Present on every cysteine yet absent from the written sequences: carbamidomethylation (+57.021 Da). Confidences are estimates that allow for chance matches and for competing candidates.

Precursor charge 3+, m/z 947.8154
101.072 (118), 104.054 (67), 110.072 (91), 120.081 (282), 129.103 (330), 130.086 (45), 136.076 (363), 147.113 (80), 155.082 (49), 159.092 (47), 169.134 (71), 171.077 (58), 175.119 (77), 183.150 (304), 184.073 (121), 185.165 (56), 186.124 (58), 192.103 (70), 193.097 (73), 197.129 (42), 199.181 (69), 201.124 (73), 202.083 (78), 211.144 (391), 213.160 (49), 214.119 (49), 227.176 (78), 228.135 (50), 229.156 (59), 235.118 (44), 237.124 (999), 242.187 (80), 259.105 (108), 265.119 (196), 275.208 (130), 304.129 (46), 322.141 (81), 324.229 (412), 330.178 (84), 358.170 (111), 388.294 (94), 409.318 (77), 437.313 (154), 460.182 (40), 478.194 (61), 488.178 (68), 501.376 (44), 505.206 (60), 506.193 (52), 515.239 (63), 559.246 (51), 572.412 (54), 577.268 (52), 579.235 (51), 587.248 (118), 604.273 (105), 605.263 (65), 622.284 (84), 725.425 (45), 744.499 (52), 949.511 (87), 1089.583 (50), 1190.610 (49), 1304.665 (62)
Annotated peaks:
ion	m/z
y1 +K	147.113
y2 +K	275.208
y3 +I	388.294
y4 +I	501.376
y5 +A	572.412
y7 +TA	744.499
y10 +DDD	1089.583
y12 +NT	1304.665
b2 +TY	265.119
b3 +G	322.141
b6 +SNV	622.284
y1-H2O	129.103
y1-NH3	130.086
b3-H2O	304.129
b5-H2O	505.206
b5-NH3	506.193
b6-H2O	604.273
b6-NH3	605.263
a2	237.124
internal VP-CO	169.134
internal PI-CO	183.150
internal SN-H2O	184.073
internal NV-CO	186.124
internal VP	197.129
internal IL-CO	199.181
internal SN	202.083
internal PI	211.144
internal NV	214.119
internal IL	227.176
internal IK	242.187
internal GSN	259.105
internal PIL	324.229
internal GSNV	358.170
internal PILL	437.313
internal FNTD	478.194
immonium M	104.054
immonium F	120.081
immonium Y	136.076
Proposed sequence: TYGSNVPILLMNSFNTDDDTAAIIKK (90%)
Elemental formula: C125H201N31O42S | Theoretical neutral mass: 2840.4266 Da | Precursor mass error: -0.8 ppm | Explained intensity: 77% | Bonds covered: 11 of 25 | Residues whose order the peaks leave open: T1-Y2, S4-V6, P7-F14, N15-T16, T20-A21

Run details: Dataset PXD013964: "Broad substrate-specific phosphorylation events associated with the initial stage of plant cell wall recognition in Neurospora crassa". Sample source (organism): Neurospora crassa. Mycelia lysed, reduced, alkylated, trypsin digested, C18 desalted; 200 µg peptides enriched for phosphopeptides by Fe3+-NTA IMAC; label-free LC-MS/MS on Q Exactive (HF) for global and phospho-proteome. Sample conditions: strain: FGSC 2489; genotype: wild type; medium: Vogel's salts, pre-grown on 2% sucrose; treatment: D-galacturonic acid + L-rhamnose; dose: 1 mM each; time: 2 minute. The digesting enzyme was trypsin.